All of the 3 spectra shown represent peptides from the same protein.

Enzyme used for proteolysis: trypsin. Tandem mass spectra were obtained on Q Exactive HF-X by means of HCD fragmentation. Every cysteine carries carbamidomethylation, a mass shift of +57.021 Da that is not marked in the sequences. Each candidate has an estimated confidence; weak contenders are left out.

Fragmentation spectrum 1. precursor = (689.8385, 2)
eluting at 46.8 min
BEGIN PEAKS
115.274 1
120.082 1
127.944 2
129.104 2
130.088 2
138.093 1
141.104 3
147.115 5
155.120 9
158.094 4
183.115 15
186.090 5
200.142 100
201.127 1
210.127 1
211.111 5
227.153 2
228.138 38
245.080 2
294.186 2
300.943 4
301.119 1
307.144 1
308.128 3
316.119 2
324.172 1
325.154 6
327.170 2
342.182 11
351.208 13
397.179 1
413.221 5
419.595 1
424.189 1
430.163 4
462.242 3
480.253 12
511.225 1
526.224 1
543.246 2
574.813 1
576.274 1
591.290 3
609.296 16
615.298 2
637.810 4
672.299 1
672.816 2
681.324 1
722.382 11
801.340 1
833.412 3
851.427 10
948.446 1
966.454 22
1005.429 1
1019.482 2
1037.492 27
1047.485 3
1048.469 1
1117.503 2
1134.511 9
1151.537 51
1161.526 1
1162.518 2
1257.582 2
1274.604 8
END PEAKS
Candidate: NLNADEIEEGFK
Assignment confidence: firm, 99%
Peak annotations:
| m/z | ion |
|---|---|
| 120.082 | imm(F) |
| 129.104 | y1-18 |
| 130.088 | y1-17 |
| 147.115 | y1 |
| 158.094 | internal NA-28 |
| 186.090 | internal NA |
| 200.142 | a2 |
| 210.127 | b2-18 |
| 211.111 | b2-17 |
| 228.138 | b2 |
| 245.080 | internal DE |
| 294.186 | y2 |
| 301.119 | internal NAD |
| 316.119 | internal ADE |
| 324.172 | b3-18 |
| 325.154 | b3-17 |
| 342.182 | b3 |
| 351.208 | y3 |
| 413.221 | b4 |
| 430.163 | internal NADE |
| 462.242 | y4-18 |
| 480.253 | y4 |
| 511.225 | b5-17 |
| 576.274 | y10^2+ |
| 591.290 | y5-18 |
| 609.296 | y5 |
| 681.324 | p-17^2+ |
| 722.382 | y6 |
| 833.412 | y7-18 |
| 851.427 | y7 |
| 948.446 | y8-18 |
| 966.454 | y8 |
| 1019.482 | y9-18 |
| 1037.492 | y9 |
| 1134.511 | y10-17 |
| 1151.537 | y10 |

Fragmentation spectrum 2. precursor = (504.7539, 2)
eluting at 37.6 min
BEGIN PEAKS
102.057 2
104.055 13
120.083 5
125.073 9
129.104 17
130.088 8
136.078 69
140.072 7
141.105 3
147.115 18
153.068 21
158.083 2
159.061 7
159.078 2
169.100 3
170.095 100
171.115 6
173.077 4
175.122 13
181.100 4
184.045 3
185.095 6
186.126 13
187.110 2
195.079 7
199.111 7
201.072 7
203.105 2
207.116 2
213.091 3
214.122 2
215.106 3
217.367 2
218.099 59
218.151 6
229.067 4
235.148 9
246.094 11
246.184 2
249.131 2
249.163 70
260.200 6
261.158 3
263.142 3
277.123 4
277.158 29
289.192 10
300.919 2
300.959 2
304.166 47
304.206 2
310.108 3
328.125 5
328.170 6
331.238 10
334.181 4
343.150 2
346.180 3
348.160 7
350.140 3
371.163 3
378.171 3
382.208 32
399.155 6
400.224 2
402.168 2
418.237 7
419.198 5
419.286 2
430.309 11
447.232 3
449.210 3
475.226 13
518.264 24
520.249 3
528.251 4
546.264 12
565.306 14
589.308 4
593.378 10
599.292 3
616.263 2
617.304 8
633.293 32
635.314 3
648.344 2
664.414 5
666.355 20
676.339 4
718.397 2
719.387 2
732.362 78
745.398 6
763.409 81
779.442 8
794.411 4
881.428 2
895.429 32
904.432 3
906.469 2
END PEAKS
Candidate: NMPTFEAAK
Assignment confidence: firm, 99%
Peak annotations:
| m/z | ion |
|---|---|
| 102.057 | imm(E) |
| 104.055 | imm(M) |
| 120.083 | imm(F) |
| 129.104 | y1-18 |
| 130.088 | y1-17 |
| 147.115 | y1 |
| 218.099 | a2 |
| 218.151 | y2 |
| 229.067 | b2-17 |
| 246.094 | b2 |
| 289.192 | y3 |
| 328.170 | internal PTF-18 |
| 343.150 | b3 |
| 346.180 | internal PTF |
| 348.160 | internal FEA |
| 378.171 | internal TFE |
| 382.208 | y7^2+ |
| 400.224 | y4-18 |
| 418.237 | y4 |
| 419.198 | internal FEAA |
| 449.210 | internal TFEA |
| 475.226 | internal PTFE |
| 546.264 | internal PTFEA |
| 565.306 | y5 |
| 617.304 | internal PTFEAA |
| 648.344 | y6-18 |
| 666.355 | y6 |
| 745.398 | y7-18 |
| 763.409 | y7 |

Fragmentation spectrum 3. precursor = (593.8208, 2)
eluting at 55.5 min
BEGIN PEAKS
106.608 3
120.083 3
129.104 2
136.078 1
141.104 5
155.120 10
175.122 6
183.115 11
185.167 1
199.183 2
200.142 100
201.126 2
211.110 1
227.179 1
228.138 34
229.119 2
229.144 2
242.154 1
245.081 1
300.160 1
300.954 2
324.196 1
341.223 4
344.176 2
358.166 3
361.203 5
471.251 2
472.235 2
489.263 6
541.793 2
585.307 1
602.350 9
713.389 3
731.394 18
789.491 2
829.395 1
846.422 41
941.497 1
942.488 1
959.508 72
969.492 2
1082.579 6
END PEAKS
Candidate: NIIDELQWR
Assignment confidence: firm, 99%
Peak annotations:
| m/z | ion |
|---|---|
| 175.122 | y1 |
| 199.183 | internal II-28 |
| 200.142 | a2 |
| 211.110 | b2-17 |
| 227.179 | internal II |
| 228.138 | b2 |
| 242.154 | internal LQ |
| 245.081 | internal DE |
| 324.196 | b3-17 |
| 341.223 | b3 |
| 344.176 | y2-17 |
| 358.166 | internal IDE |
| 361.203 | y2 |
| 471.251 | y7-18^2+ |
| 472.235 | y3-17 |
| 489.263 | y3 |
| 585.307 | p-17^2+ |
| 602.350 | y4 |
| 713.389 | y5-18 |
| 731.394 | y5 |
| 829.395 | y6-17 |
| 846.422 | y6 |
| 941.497 | y7-18 |
| 942.488 | y7-17 |
| 959.508 | y7 |

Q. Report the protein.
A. Tyrosine--tRNA ligase (tyrS, A0A2R8A3N8, Carnobacterium divergens).

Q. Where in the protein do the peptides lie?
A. NIIDELQWR (2-10), NLNADEIEEGFK (329-340), NMPTFEAAK (341-349).

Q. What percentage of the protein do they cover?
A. Covered: 30 of 419 residues = 7%.